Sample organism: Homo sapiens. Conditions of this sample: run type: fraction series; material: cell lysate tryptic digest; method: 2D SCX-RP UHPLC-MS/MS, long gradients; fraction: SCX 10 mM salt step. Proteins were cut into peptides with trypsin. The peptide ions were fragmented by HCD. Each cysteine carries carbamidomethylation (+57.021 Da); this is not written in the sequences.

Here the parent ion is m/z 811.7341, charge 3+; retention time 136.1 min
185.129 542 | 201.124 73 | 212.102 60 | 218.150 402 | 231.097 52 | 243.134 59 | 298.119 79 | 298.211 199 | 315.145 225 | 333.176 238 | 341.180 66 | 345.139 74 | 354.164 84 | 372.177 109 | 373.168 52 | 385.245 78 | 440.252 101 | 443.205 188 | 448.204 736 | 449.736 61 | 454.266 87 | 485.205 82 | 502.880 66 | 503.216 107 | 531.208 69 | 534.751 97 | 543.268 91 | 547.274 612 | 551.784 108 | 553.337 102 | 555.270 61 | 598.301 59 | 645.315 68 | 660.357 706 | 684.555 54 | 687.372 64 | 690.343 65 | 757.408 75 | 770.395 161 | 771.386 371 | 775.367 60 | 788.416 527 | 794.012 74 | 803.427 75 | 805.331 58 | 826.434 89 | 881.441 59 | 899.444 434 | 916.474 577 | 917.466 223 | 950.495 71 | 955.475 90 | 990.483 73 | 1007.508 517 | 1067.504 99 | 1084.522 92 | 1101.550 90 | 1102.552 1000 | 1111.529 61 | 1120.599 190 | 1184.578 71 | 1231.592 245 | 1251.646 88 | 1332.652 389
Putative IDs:
- LALSSVDASEQTEWQQLVDDAK, probability 99%
Elemental formula: C104H165N27O40
Precursor error: +4.0 ppm
Intensity explained: 73%
Source protein: Kinetochore-associated protein 1 (KNTC1, P50748)
Residues: 438-459
Species: Homo sapiens
Observed mass: 2432.180 Da
Fragment matches: 185.129: b2, 201.124: y2-NH3, 218.150: y2, 231.097: int. TE, 298.211: b3, 315.145: int. WQ, 333.176: y3, 345.139: int. SEQ, 385.245: b4, 443.205: int. WQQ, 448.204: y4, 449.736: y8-H2O++, 454.266: b5-H2O, 543.268: y9-NH3++, 547.274: y5, 551.784: y9++, 553.337: b6-H2O, 660.357: y6, 757.408: b8, 771.386: y7-NH3, 788.416: y7, 826.434: b9-H2O, 899.444: y8-NH3, 916.474: y8, 955.475: b10-H2O, 1084.522: b11-NH3, 1101.550: b11, 1102.552: y9, 1184.578: b12-H2O, 1231.592: y10, 1332.652: y11
Probably mixed in: ELEMIGFIENNVSK (2+), giving 243.134: b2, 372.177: b3, 503.216: b4, 690.343: y6, 803.427: y7, 950.495: y8, 1120.599: y10, 1251.646: y11